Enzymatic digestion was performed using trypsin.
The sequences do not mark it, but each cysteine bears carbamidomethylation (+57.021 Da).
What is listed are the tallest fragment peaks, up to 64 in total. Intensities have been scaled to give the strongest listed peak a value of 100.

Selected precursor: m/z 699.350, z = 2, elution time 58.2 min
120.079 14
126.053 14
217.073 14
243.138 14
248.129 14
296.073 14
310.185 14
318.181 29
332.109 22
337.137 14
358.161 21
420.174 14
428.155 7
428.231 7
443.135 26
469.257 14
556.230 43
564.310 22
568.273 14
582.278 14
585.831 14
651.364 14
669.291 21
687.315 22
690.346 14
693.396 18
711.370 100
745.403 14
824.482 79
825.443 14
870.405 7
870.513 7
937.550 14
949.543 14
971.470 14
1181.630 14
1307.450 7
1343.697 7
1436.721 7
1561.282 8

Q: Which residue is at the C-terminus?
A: Lysine, written K.

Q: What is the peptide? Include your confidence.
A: ESDELIFFVNGK - 0.99

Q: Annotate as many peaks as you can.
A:
y6: 711.370
y7: 824.482
b5-18: 556.230
y3: 318.181
b4-18: 443.135
b3: 332.109
y5: 564.310
b6: 687.315
int(DEL): 358.161
b6-18: 669.291
int(EL): 243.138
prec-18(2+): 690.346
y8: 937.550
y10: 1181.630
Imm-F: 120.079